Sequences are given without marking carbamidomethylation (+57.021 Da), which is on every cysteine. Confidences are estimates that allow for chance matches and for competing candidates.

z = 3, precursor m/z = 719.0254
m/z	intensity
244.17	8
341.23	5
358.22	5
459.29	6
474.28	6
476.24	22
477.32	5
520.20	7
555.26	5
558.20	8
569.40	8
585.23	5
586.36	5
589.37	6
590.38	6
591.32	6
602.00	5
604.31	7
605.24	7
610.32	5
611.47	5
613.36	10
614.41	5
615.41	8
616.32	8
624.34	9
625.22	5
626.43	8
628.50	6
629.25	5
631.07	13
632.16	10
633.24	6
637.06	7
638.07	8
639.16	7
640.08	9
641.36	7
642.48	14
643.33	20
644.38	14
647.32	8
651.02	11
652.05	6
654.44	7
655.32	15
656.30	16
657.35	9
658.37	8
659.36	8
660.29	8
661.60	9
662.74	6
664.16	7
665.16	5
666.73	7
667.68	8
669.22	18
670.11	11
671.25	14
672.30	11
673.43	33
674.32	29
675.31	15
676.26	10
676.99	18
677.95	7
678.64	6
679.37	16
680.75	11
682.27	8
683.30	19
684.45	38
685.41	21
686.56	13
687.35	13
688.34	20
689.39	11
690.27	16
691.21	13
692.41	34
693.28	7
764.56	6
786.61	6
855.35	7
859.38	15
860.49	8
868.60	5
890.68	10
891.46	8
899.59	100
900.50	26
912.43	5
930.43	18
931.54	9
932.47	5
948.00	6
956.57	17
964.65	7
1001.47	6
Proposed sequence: NDKPETAVANNAASEEKAAPK
Confidence in the match: very high, 99%
Could also be: none found
Modifications: none
Elemental formula: C89H147N27O35
Monoisotopic mass: 2154.0553 Da
Error: -0.4 ppm
Matched intensity: 25%
Backbone bonds with an ion: 10 of 20
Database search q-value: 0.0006
Labelled peaks: {"y2": 244.17, "y6": 643.33, "y8": 859.38, "y9": 930.43, "y10": 1001.47, "y11^2+": 558.20, "y12^2+": 615.41, "y13^2+": 651.02, "y18^2+": 899.59, "b3": 358.22, "b8": 855.35, "b12^2+": 613.36, "b14^2+": 692.41, "b19^2+": 956.57, "y8 iso1": 860.49, "y9 iso1": 931.54}

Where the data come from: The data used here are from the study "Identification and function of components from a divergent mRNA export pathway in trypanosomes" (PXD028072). The origin of the sample is Trypanosoma cruzi Dm28c. The study looks for protein interactors of the mRNA export factors TcSub2 and TceIF4AIII in Trypanosoma cruzi, to find new parts of the trypanosome mRNA maturation and export machinery. Each bait purification is paired with a wild-type control purification. Experimental condition: strain: Dm28c; treatment: pull-down bait TcSub2. Protease for the digest: trypsin. Spectra were acquired on LTQ Orbitrap XL ETD. Expect fragment mass errors of up to 0.5 m/z.